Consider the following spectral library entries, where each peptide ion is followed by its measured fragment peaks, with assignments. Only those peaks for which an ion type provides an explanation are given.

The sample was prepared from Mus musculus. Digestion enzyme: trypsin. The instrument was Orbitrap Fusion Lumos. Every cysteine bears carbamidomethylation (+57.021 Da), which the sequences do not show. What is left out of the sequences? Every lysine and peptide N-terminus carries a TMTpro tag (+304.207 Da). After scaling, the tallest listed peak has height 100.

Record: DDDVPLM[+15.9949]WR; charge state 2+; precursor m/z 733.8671
Peak: 158.092, Intensity: 6 [y1-NH3]
Peak: 159.091, Intensity: 7 [imm W]
Peak: 175.118, Intensity: 28 [y1]
Peak: 305.214, Intensity: 53 [cleaved tag]
Peak: 344.171, Intensity: 15 [y2-NH3]
Peak: 361.197, Intensity: 15 [y2]
Peak: 420.240, Intensity: 41 [b1]
Peak: 444.236, Intensity: 8 [y3-CH4SO]
Peak: 507.271, Intensity: 4 [a2]
Peak: 535.266, Intensity: 8 [b2]
Peak: 650.294, Intensity: 51 [b3]
Peak: 654.371, Intensity: 31 [y5-CH4SO]
Peak: 701.867, Intensity: 44 [prec-CH4SO²⁺]
Peak: 721.367, Intensity: 15 [a4]
Peak: 749.362, Intensity: 40 [b4]
Peak: 753.439, Intensity: 100 [y6-CH4SO]
Peak: 817.437, Intensity: 6 [y6]
Peak: 868.465, Intensity: 29 [y7-CH4SO]
Peak: 959.499, Intensity: 7 [b6]
Peak: 983.492, Intensity: 21 [y8-CH4SO]
How sure: 99%

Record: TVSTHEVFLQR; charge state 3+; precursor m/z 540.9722
Peak: 110.071, Intensity: 100 [imm H]
Peak: 120.081, Intensity: 11 [imm F]
Peak: 158.092, Intensity: 7 [y1-NH3]
Peak: 175.119, Intensity: 28 [y1]
Peak: 201.123, Intensity: 5 [int(EV-CO)]
Peak: 211.119, Intensity: 2 [int(TH-CO)]
Peak: 219.149, Intensity: 3 [int(VF-CO)]
Peak: 221.103, Intensity: 4 [int(TH-H2O)]
Peak: 229.118, Intensity: 6 [int(EV)]
Peak: 239.114, Intensity: 9 [int(TH)]
Peak: 242.150, Intensity: 6 [int(LQ)]
Peak: 247.144, Intensity: 5 [int(VF)]
Peak: 249.098, Intensity: 4 [int(HE-H2O)]
Peak: 267.109, Intensity: 9 [int(HE)]
Peak: 286.151, Intensity: 11 [y2-NH3]
Peak: 303.177, Intensity: 6 [y2]
Peak: 305.214, Intensity: 34 [cleaved tag]
Peak: 399.235, Intensity: 7 [y3-NH3]
Peak: 406.262, Intensity: 28 [b1]
Peak: 406.732, Intensity: 7 [b5-H2O²⁺]
Peak: 415.738, Intensity: 17 [b5²⁺]
Peak: 416.261, Intensity: 11 [y3]
Peak: 464.753, Intensity: 13 [y7²⁺]
Peak: 477.335, Intensity: 5 [a2]
Peak: 480.259, Intensity: 30 [b6²⁺]
Peak: 487.320, Intensity: 4 [b2-H2O]
Peak: 505.330, Intensity: 27 [b2]
Peak: 529.793, Intensity: 9 [b7²⁺]
Peak: 546.303, Intensity: 4 [y4-NH3]
Peak: 563.329, Intensity: 35 [y4]
Peak: 564.366, Intensity: 3 [a3]
Peak: 574.351, Intensity: 17 [b3-H2O]
Peak: 592.362, Intensity: 32 [b3]
Peak: 662.398, Intensity: 64 [y5]
Peak: 665.414, Intensity: 15 [a4]
Peak: 675.399, Intensity: 32 [b4-H2O]
Peak: 693.409, Intensity: 46 [b4]
Peak: 773.429, Intensity: 11 [y6-H2O]
Peak: 791.440, Intensity: 85 [y6]
Peak: 911.468, Intensity: 2 [y7-NH3]
Peak: 928.498, Intensity: 22 [y7]
Peak: 1029.545, Intensity: 9 [y8]
Peak: 1098.568, Intensity: 3 [y9-H2O]
Peak: 1116.577, Intensity: 18 [y9]
Peak: 1215.646, Intensity: 8 [y10]
How sure: 99%

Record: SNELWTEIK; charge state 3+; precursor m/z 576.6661
Peak: 159.091, Intensity: 60 [imm W]
Peak: 203.102, Intensity: 7 [int(TE-CO)]
Peak: 213.087, Intensity: 2 [int(TE-H2O)]
Peak: 231.097, Intensity: 8 [int(TE)]
Peak: 244.092, Intensity: 1 [int(NE)]
Peak: 260.139, Intensity: 1 [int(WT-CO)]
Peak: 270.123, Intensity: 3 [int(WT-H2O)]
Peak: 288.134, Intensity: 2 [int(WT)]
Peak: 300.170, Intensity: 1 [int(LW)]
Peak: 305.214, Intensity: 9 [cleaved tag]
Peak: 392.246, Intensity: 6 [b1]
Peak: 451.320, Intensity: 82 [y1]
Peak: 478.294, Intensity: 2 [a2]
Peak: 506.289, Intensity: 15 [b2]
Peak: 564.403, Intensity: 49 [y2]
Peak: 607.337, Intensity: 17 [a3]
Peak: 617.321, Intensity: 1 [b3-H2O]
Peak: 635.331, Intensity: 100 [b3]
Peak: 675.435, Intensity: 6 [y3-H2O]
Peak: 693.446, Intensity: 18 [y3]
Peak: 720.420, Intensity: 16 [a4]
Peak: 730.405, Intensity: 2 [b4-H2O]
Peak: 748.415, Intensity: 83 [b4]
Peak: 776.483, Intensity: 2 [y4-H2O]
Peak: 794.493, Intensity: 20 [y4]
Peak: 906.493, Intensity: 5 [a5]
Peak: 934.494, Intensity: 13 [b5]
Peak: 980.573, Intensity: 2 [y5]
Peak: 1017.528, Intensity: 3 [b6-H2O]
Peak: 1035.541, Intensity: 2 [b6]
Peak: 1146.572, Intensity: 1 [b7-H2O]
Peak: 1164.583, Intensity: 2 [b7]
How sure: 99%